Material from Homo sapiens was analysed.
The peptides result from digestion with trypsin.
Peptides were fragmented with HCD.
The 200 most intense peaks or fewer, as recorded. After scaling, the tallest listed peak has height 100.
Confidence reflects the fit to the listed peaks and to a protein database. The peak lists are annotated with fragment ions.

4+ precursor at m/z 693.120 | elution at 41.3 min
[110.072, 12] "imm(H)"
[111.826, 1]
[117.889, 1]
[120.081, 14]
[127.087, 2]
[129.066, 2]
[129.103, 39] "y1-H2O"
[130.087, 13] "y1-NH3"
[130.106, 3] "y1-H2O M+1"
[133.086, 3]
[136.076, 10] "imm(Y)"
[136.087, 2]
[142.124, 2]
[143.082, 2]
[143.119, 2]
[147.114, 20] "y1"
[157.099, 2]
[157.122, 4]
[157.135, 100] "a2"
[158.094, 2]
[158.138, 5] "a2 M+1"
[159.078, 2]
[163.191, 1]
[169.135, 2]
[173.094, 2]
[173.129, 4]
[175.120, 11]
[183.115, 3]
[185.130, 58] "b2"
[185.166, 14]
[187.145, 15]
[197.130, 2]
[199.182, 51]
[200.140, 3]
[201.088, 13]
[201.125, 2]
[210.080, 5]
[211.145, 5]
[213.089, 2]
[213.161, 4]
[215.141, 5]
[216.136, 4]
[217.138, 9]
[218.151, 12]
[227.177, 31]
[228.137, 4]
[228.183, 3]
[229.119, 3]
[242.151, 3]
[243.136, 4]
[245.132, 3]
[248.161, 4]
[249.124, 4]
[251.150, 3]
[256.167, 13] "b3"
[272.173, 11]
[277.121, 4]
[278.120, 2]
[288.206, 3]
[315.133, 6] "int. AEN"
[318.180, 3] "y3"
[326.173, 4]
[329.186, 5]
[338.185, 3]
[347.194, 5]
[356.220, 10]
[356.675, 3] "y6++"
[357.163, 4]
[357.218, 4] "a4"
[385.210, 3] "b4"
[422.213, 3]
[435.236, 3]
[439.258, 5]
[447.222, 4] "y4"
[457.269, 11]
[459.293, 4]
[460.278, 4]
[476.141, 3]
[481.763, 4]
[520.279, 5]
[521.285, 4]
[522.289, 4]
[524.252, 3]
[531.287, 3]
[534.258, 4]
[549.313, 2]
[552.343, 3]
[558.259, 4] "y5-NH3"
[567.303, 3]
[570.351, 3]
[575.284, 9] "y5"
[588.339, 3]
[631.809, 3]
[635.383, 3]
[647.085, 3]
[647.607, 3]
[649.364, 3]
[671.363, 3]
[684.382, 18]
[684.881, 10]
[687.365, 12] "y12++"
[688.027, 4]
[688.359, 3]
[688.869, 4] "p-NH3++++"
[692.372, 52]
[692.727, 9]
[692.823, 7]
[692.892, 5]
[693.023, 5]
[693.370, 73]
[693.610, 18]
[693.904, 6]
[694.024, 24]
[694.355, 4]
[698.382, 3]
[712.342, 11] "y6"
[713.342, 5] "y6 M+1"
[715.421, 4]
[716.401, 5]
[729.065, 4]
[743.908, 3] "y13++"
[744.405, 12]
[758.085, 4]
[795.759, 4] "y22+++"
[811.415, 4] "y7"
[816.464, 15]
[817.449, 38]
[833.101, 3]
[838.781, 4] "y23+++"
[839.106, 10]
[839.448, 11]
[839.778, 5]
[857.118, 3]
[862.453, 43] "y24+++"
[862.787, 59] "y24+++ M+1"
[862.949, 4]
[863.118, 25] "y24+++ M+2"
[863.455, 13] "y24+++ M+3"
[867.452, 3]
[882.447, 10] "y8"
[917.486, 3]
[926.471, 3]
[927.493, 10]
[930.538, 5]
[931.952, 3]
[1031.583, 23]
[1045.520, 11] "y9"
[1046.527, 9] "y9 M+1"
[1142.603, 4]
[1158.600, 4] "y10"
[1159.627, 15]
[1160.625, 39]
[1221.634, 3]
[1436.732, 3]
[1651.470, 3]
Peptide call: ALAENSGVKANEVISKLYAVHQEGNK
Match confidence: near certain
Molecular formula: C120H197N35O40; Intensity explained: 37%; Backbone bonds with an ion: 14 of 25; Source protein: T-complex protein 1 subunit theta (CCT8, P50990); Location: 451-476; Species: Homo sapiens; Observed mass: 2768.451 Da; Order not shown by the fragments: A1-L2, N5-V13, S15-K16, G24-N25